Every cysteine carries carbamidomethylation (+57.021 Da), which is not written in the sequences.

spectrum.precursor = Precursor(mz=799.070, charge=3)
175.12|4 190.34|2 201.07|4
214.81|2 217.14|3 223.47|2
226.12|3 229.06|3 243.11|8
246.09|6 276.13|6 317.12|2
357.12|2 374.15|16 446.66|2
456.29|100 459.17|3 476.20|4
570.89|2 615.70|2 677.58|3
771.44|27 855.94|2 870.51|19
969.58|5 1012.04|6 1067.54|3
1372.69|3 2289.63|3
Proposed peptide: MNQFFQNICDKVVSLDPAIR (0.90)
Formula: C105H167N29O31S2
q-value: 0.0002
Taxon: Nitrososphaera viennensis
Measured neutral mass: 2394.188 Da
Residues the ladder does not order: M1-N2, F4-K11, S14-D16, P17-I19
Labelled peaks:
y1 175.12
b2-NH3 229.06
internal-NQ 243.11
b2 246.09
internal-QF 276.13
b3-NH3 357.12
b3 374.15
y4 456.29
y7 771.44
y15-NH3^2 855.94
y8 870.51
y9 969.58

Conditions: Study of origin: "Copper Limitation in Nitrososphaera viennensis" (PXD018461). The biological material was derived from Nitrososphaera viennensis EN76. Conditions of this sample: strain: EN76; material: cells; treatment: copper limitation (TETA chelator); time: 13 days; extract: TRIzol protein extract. enzyme=trypsin. Data acquired on Q Exactive Plus. Fragment m/z values are singly charged equivalents where a charge could be assigned, and as recorded otherwise.